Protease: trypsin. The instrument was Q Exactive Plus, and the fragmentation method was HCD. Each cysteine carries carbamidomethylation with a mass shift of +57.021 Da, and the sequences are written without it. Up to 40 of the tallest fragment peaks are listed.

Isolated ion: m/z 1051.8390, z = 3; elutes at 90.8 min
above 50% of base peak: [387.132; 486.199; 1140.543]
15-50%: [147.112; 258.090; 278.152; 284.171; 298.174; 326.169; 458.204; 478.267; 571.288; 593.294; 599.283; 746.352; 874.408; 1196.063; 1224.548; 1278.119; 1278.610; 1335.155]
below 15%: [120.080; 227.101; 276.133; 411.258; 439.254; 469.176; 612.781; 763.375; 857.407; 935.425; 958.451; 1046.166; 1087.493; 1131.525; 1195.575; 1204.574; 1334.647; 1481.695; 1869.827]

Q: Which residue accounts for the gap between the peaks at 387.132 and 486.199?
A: The gap amounts to 99.067; the matching residue is valine (V) at residue mass 99.068.

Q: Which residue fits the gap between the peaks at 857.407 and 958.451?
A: Gap 101.044: threonine (T), residue mass 101.048.

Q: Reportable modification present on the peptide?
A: Yes, deamidation on N24.

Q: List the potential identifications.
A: CPEVLFQPSLIGMEASGIHETTYN[Deamidated]SIMK (99%)

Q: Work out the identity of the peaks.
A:
- y1, 147.112
- y2, 278.152
- y4, 478.267
- y5, 593.294
- y7, 857.407
- y8, 958.451
- y9, 1087.493
- y10, 1224.548
- y10^2, 612.781
- y13, 1481.695
- y17, 1869.827
- y17^2, 935.425
- y21^2, 1140.543
- y22^2, 1204.574
- y24^2, 1334.647
- b2, 258.090
- b3, 387.132
- b4, 486.199
- b5, 599.283
- b6, 746.352
- b7, 874.408
- y22-H2O^2, 1195.575
- y22-NH3^2, 1196.063
- a4, 458.204
- a5, 571.288
- internal PE, 227.101
- internal FQ, 276.133
- internal PSL, 298.174
- internal PEV, 326.169
- internal PSLI, 411.258
- internal PEVL, 439.254
- Imm-F, 120.080
- y24^2 iso1, 1335.155

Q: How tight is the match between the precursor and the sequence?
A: The deviation from the calculated m/z of 1051.8362 is +2.6 ppm.